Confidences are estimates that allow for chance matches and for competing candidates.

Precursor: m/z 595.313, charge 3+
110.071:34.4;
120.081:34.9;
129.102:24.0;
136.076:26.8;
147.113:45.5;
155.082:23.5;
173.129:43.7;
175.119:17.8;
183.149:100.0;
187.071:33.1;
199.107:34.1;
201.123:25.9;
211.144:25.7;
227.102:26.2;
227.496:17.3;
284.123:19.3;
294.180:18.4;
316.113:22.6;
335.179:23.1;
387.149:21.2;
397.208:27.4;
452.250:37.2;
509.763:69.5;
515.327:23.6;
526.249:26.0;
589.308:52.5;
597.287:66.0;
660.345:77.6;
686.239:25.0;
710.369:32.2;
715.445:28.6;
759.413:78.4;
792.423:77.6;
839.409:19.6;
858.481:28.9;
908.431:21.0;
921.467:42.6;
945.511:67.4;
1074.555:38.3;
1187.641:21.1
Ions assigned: y1 at 147.113, y2 at 294.180, y4 at 452.250, y5 at 589.308, y6 at 660.345, y7 at 759.413, y8 at 858.481, y9 at 945.511, y10 at 1074.555, y11 at 1187.641, b2 at 211.144, b4 at 397.208, b5 at 526.249, b6 at 597.287, b7 at 710.369, b8 at 839.409, y1-H2O at 129.102, b9-H2O at 908.431, a2 at 183.149, int. GE at 187.071, int. GEE at 316.113, int. GEEA at 387.149, H immonium at 110.071, F immonium at 120.081
Leading candidate: PLGEEALESVVAHSAFK [firm]
Protein: Sulfotransferase (SULT2B1, A1A4N6)
Measured neutral mass: 1782.917 Da
Residues the ladder does not order: P1-L2, G3-E4, S14-A15

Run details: Species: Bos taurus. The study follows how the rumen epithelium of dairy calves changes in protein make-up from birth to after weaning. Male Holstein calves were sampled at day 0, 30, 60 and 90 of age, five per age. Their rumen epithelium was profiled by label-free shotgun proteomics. Experimental condition: strain: Holstein; material: rumen epithelium. Protein cleavage by trypsin. Which instrument and fragmentation? Q Exactive HF and HCD.